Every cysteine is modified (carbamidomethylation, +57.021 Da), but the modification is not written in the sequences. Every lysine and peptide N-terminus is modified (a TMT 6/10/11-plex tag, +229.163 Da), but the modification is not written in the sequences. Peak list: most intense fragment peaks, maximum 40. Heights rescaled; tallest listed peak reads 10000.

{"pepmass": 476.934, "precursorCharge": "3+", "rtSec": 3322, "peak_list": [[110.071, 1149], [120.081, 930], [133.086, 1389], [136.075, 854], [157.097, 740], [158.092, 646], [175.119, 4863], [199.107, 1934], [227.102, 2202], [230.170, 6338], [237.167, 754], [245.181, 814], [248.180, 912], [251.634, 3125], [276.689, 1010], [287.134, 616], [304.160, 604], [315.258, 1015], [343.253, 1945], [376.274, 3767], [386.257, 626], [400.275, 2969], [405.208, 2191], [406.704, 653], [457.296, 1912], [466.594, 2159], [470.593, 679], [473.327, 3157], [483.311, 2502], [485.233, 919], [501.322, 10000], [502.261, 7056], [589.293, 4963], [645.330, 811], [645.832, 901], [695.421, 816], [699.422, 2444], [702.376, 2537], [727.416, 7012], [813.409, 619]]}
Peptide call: LGTPELSPTER
Confidence in the match: 99%
PTMs: only the fixed ones
Chemical formula: C59[13C]4H106N15[15N]O21
Explained intensity: 77%
Bonds covered: 9 of 10
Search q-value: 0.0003
Protein match: Acetyl-CoA carboxylase 1 (Acaca, Q5SWU9)
Protein positions: 2150-2160
Measured neutral mass: 1427.780 Da
Order not shown by the fragments: P4-E5
Marked peaks:
m/z 158.092: y1-NH3
m/z 175.119: y1
m/z 199.107: int. TP
m/z 227.102: int. PE
m/z 230.170: cleaved tag
m/z 251.634: y4++
m/z 287.134: y2-NH3
m/z 304.160: y2
m/z 315.258: a1
m/z 343.253: b1
m/z 400.275: b2
m/z 405.208: y3
m/z 473.327: a3
m/z 483.311: b3-H2O
m/z 485.233: y4-NH3
m/z 501.322: b3
m/z 502.261: y4
m/z 589.293: y5
m/z 699.422: a5
m/z 702.376: y6
m/z 727.416: b5
m/z 813.409: y7-H2O

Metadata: Derived from Mus musculus. The sample: material: CD4+ T cell blasts; extract: streptavidin affinity purification; mixed: p110δ-AviTag vs control pull-down, unstimulated vs TCR-stimulated. Enzymatic digestion was performed using trypsin. The peptide ions were fragmented by HCD; the mass spectrometer was Q Exactive Plus.